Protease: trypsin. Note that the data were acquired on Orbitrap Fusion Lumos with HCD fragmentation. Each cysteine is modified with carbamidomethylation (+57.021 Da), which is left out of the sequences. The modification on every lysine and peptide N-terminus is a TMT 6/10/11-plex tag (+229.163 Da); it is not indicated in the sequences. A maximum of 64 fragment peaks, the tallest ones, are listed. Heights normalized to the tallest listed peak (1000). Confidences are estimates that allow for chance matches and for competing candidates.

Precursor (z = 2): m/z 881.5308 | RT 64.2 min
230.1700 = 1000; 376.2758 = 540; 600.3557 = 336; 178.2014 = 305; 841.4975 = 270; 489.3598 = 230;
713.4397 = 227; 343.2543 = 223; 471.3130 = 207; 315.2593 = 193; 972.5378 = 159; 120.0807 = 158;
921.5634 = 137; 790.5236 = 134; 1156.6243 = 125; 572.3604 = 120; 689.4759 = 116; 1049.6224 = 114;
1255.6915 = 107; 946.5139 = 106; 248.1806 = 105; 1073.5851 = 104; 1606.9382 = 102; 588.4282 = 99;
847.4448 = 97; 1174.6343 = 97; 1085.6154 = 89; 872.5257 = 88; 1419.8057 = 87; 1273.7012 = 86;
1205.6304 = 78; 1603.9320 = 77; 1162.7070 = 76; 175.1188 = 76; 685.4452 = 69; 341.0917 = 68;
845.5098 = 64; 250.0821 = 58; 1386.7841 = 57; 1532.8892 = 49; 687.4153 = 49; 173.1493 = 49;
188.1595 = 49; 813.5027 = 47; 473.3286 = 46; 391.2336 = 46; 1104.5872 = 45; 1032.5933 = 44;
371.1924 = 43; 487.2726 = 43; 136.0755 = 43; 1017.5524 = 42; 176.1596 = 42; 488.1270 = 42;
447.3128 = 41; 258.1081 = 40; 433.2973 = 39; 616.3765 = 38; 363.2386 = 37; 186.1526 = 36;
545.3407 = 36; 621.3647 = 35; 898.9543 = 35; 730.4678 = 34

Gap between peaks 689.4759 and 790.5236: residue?
The spacing comes out at 101.0477. That corresponds to threonine (T), residue mass 101.0477.

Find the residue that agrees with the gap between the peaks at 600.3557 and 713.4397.
The difference is 113.0840, which corresponds to leucine or isoleucine (L/I), residue mass 113.0841.

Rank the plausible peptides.
#1 IQELQMTTVLK 99%

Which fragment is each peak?
230.1700 (intact tag), 376.2758 (y(1)+), 600.3557 (b(3)+), 841.4975 (b(5)+), 489.3598 (y(2)+), 713.4397 (b(4)+), 343.2543 (b(1)+), 471.3130 (b(2)+), 315.2593 (a(1)+), 972.5378 (b(6)+), 921.5634 (y(6)+), 790.5236 (y(5)+), 1156.6243 (b(8)-H2O+), 572.3604 (a(3)+), 689.4759 (y(4)+), 1049.6224 (y(7)+), 1255.6915 (b(9)-H2O+), 1073.5851 (b(7)+), 588.4282 (y(3)+), 1174.6343 (b(8)+), 872.5257 (parent-H2O++), 1419.8057 (y(10)+), 1273.7012 (b(9)+), 1162.7070 (y(8)+), 685.4452 (a(4)+), 1386.7841 (b(10)+), 813.5027 (a(5)+), 1032.5933 (y(7)-NH3+), 371.1924 (internal QEL), 258.1081 (internal QE)

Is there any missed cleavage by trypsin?
Missed cleavages: none.